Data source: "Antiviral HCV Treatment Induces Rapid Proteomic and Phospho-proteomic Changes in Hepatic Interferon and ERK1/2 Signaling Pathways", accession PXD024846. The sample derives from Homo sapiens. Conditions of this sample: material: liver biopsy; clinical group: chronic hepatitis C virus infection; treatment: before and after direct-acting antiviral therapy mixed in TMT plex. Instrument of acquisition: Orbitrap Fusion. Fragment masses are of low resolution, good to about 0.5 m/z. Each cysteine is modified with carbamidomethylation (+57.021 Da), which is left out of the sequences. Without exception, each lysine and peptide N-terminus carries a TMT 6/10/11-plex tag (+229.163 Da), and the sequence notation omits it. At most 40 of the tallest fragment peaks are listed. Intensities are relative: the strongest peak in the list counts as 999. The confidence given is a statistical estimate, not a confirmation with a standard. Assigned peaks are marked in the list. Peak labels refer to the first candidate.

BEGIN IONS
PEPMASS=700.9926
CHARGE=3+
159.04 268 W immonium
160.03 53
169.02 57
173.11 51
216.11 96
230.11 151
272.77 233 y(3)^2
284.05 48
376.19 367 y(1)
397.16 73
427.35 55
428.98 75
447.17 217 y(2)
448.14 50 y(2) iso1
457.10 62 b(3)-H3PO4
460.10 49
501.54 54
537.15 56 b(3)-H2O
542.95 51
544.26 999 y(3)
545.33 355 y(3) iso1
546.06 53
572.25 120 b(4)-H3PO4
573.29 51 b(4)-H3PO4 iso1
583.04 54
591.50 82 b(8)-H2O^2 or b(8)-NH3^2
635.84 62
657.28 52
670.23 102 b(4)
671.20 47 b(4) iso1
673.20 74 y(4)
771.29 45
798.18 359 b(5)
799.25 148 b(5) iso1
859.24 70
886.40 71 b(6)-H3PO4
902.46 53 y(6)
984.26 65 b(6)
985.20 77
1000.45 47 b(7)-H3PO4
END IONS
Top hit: SAS(+79.97)DQWNTDNEPAK
ID confidence: 70%
Other candidates: S(+79.97)ASDQWNTDNEPAK 30%
Species: Homo sapiens